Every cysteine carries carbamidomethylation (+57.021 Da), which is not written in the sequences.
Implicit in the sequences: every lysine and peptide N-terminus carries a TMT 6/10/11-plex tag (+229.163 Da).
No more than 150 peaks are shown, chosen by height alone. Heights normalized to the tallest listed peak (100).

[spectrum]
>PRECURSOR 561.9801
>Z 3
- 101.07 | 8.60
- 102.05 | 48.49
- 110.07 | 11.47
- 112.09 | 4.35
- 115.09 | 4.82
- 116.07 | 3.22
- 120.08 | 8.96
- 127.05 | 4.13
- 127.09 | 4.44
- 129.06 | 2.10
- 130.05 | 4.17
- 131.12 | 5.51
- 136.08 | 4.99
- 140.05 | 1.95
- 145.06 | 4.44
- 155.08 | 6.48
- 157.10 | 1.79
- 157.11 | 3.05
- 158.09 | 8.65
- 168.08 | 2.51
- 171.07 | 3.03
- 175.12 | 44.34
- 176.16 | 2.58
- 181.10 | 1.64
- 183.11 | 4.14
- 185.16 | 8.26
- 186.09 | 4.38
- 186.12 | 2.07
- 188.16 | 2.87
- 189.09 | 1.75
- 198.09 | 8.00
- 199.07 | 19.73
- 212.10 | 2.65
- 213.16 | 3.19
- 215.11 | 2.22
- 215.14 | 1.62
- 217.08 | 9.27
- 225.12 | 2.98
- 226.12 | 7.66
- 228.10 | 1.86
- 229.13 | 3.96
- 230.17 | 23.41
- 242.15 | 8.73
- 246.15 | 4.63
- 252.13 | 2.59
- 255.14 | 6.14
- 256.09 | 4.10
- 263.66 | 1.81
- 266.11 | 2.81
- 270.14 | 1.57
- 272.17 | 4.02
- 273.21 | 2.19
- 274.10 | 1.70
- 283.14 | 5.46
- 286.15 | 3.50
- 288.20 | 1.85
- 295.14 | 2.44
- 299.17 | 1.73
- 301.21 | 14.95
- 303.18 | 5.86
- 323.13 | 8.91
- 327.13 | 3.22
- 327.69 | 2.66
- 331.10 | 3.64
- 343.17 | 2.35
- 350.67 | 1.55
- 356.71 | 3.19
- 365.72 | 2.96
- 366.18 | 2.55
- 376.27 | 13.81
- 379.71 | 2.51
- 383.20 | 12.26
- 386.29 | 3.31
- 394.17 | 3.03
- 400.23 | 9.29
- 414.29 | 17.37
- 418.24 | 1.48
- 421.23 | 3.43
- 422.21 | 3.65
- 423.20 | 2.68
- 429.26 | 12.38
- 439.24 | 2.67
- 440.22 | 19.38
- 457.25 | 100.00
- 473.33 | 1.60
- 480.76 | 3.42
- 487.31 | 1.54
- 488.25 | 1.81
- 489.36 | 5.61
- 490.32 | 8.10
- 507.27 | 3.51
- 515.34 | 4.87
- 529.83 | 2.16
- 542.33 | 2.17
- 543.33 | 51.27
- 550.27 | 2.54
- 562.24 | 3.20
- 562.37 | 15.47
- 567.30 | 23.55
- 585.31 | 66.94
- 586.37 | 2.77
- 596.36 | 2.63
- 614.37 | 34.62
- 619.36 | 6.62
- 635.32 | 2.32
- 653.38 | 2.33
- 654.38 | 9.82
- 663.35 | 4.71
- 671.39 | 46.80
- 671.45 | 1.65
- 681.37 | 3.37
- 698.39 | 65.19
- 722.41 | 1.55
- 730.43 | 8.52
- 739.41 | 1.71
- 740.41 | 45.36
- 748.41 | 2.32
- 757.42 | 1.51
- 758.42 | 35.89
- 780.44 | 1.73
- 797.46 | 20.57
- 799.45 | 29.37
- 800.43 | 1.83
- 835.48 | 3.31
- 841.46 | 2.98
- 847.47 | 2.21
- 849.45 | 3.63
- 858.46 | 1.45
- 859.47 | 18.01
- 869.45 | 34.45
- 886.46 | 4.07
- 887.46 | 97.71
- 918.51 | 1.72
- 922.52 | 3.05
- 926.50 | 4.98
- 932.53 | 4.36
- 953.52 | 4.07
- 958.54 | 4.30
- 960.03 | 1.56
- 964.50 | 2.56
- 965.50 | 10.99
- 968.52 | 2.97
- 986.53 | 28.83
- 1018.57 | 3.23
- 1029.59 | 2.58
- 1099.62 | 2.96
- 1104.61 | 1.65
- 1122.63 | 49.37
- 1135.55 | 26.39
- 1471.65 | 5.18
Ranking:
  ALEAGSEVLQGPGAR: almost certain
Formula: C69[13C]4H123N20[15N]O24; Calculated mass: 1682.9154 Da; Precursor error: +1.8 ppm; Bonds covered: 14 of 14; Measured neutral mass: 1682.918 Da; Order taken from the database: none
Identified fragments: 101.07 imm(Q) | 102.05 imm(E) | 112.09 imm(R-NH3) | 127.05 internal-GS-H2O | 127.09 internal-GP-CO | 129.06 internal-AG | 145.06 internal-GS | 155.08 internal-GP | 157.11 y1-H2O | 158.09 y1-NH3 | 175.12 y1 | 185.16 internal-VL-CO | 186.09 internal-QG | 189.09 internal-SE-CO | 199.07 internal-SE-H2O | 212.10 internal-GPG | 213.16 internal-VL | 217.08 internal-SE | 226.12 internal-PGA | 229.13 y5^2 | 230.17 tag ion | 242.15 internal-LQ | 246.15 y2 | 256.09 internal-GSE-H2O | 273.21 a1 | 274.10 internal-GSE | 283.14 internal-QGP | 286.15 y3-NH3 | 299.17 internal-LQG | 301.21 b1 | 303.18 y3 | 383.20 y4-NH3 | 386.29 a2 | 400.23 y4 | 414.29 b2 | 440.22 y5-NH3 | 457.25 y5 | 507.27 y10^2 | 515.34 a3 | 543.33 b3 | 585.31 y6 | 586.37 a4 | 596.36 b4-H2O | 614.37 b4 | 653.38 b5-H2O | 671.39 b5 | 681.37 y7-NH3 | 698.39 y7 | 730.43 a6 | 740.41 b6-H2O | 758.42 b6 | 780.44 y8-NH3 | 797.46 y8 | 859.47 a7 | 869.45 b7-H2O | 887.46 b7 | 926.50 y9 | 958.54 a8 | 968.52 b8-H2O | 986.53 b8 | 1099.62 b9

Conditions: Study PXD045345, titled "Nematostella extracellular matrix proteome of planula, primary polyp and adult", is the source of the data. The sample originates from Nematostella vectensis. Recorded for this sample: material: decellularized mesoglea (extracellular matrix). Enzyme: trypsin. The instrument in this experiment was Q Exactive.